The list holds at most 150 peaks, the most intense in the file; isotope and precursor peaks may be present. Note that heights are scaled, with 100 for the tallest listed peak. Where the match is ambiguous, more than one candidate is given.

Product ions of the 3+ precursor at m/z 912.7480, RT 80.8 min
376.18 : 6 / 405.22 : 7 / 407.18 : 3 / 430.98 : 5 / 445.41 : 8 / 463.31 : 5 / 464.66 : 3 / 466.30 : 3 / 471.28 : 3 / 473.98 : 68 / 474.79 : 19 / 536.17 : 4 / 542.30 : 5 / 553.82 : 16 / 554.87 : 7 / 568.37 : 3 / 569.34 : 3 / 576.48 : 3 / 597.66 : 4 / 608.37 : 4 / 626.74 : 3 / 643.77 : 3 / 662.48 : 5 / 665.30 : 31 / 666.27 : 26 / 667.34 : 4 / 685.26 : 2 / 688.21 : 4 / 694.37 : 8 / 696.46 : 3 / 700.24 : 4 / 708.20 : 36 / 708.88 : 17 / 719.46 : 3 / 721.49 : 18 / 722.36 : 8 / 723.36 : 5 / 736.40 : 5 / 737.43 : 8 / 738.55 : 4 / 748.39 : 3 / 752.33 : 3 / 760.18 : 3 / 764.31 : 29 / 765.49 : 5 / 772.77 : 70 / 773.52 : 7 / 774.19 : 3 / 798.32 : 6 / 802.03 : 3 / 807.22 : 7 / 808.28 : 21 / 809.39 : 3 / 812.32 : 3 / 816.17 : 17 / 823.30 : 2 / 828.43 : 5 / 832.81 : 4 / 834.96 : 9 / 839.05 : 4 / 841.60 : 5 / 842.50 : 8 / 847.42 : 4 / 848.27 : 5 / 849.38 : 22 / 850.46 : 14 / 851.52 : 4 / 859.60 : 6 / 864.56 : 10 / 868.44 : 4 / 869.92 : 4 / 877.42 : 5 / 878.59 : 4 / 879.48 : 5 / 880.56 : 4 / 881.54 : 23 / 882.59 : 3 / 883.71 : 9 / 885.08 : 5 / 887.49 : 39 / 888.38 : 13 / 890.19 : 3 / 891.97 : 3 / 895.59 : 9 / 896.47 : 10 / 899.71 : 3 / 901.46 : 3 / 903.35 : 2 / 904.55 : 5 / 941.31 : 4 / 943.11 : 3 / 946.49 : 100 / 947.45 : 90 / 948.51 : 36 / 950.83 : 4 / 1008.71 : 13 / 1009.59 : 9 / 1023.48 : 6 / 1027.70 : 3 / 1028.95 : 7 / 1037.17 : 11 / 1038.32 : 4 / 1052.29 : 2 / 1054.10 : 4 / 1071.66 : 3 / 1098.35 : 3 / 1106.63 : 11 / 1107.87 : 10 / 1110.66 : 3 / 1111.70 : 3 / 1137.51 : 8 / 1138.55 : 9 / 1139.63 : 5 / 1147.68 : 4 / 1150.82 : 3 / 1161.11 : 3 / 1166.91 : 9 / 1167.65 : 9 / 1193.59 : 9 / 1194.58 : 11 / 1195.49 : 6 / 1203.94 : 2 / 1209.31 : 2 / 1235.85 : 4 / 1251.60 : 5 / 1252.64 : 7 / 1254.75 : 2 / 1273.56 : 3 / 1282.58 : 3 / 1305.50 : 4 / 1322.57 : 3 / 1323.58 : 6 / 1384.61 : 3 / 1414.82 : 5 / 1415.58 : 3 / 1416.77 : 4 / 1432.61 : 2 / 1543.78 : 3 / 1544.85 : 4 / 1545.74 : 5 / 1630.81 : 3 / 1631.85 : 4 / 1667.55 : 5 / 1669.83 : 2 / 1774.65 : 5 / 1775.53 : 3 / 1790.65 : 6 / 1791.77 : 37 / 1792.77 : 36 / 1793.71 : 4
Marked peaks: y3 +TER (405.22), y4 +Y (568.37), y5 +P (665.30), y6 +S (752.33), y7 +P (849.38), y8 +P (946.49), y8^2+ (473.98), y9 +C[Carbamidomethyl] (1106.63), y9^2+ (553.82), y10 +S (1193.59), y11 +E (1322.57), b2 +[TMT6plex]-SQ (445.41), b3 +Y (608.37), b4 +L (721.49), b5 +S (808.28), b6 +A (879.48), b8 +EE (1137.51), b9 +N (1251.60), b10 +Y (1414.82), b10^2+ (708.20), b11 +E (1543.78), b11^2+ (772.77), b12 +S (1630.81), b12^2+ (816.17), b13 +C[Carbamidomethyl] (1790.65), b18^2+ (1166.91), y17^2+ or b7 (1008.71), b4 isotope (722.36), b5 isotope (809.39), y7 isotope (850.46), b6 isotope (880.56)
Rank 1: [TMT6plex]-SQYLSAEENYESC[Carbamidomethyl]PPSPYTER
Certainty: 0.99
Molecular formula: C115[13C]4H175N28[15N]O43S | Intensity explained: 38% | Bonds covered: 16 of 20 | Protein match: Low-density lipoprotein receptor-related protein 6 (LRP6, O75581) | Observed mass: 2735.222 Da | Order not shown by the fragments: S1-Q2, T19-R21

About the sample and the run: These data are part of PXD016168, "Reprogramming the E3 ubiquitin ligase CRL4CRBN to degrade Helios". The sample is from Homo sapiens. The sample: run type: fraction series; strain: Jurkat; material: cells; health: T-cell acute lymphoblastic leukemia cell line; time: 4 hours; tmt channels: vehicle (DMSO) x3, ALV1 1 µM, ALV2 1 µM; fraction: 8. Digestion enzyme: trypsin. Instrument = Orbitrap Fusion Lumos; fragmentation = CID. Fragment m/z values are accurate only to about 0.5.